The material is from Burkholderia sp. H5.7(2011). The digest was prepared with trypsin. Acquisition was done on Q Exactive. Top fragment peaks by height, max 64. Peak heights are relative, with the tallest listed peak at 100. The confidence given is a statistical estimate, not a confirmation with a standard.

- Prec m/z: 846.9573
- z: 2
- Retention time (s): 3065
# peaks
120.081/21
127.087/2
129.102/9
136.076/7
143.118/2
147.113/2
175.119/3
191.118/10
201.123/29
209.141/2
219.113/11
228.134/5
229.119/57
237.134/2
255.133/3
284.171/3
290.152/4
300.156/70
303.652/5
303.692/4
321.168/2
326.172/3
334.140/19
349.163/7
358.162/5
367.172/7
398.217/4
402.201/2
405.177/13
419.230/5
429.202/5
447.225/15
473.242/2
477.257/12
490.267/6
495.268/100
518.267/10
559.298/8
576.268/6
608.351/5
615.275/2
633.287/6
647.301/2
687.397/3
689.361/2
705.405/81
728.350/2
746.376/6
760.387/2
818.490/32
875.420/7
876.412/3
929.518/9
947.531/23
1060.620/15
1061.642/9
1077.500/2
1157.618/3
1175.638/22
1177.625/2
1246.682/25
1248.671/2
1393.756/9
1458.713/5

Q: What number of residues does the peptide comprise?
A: The peptide is 16 residues long.

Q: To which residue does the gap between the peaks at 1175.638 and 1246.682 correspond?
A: Observed 71.044, residue mass 71.037, matched to alanine (A).

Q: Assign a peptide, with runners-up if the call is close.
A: DLAFADLELPLPGGHK
P(correct): 0.99
Alternatives: none close

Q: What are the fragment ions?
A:
y5 495.268
y7 705.405
b3 300.156
b2 229.119
y8 818.490
a2 201.123
y12 1246.682
y9 947.531
y11 1175.638
immonium F 120.081
int(FAD) 334.140
b4 447.225
y10 1060.620
int(AFAD) 405.177
int(AF) 219.113
b5 518.267
int(AF-CO) 191.118
y13 1393.756
y9-H2O 929.518
y1-H2O 129.102
int(PLPGGH) 559.298
int(PGGH) 349.163
b8 875.420
b6 633.287
a5 490.267
b7 746.376
a4 419.230
int(DLE) 358.162
y6 608.351
int(ADLE) 429.202
y4 398.217
int(AFA) 290.152
y2 284.171
y11-H2O 1157.618
b6-H2O 615.275
y1 147.113

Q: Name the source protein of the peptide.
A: Protein-L-isoaspartate O-methyltransferase (WJ53_11230, A0AB73FWC2, Burkholderia ubonensis), residues 44 to 59; number of other genes with the same peptide: 9.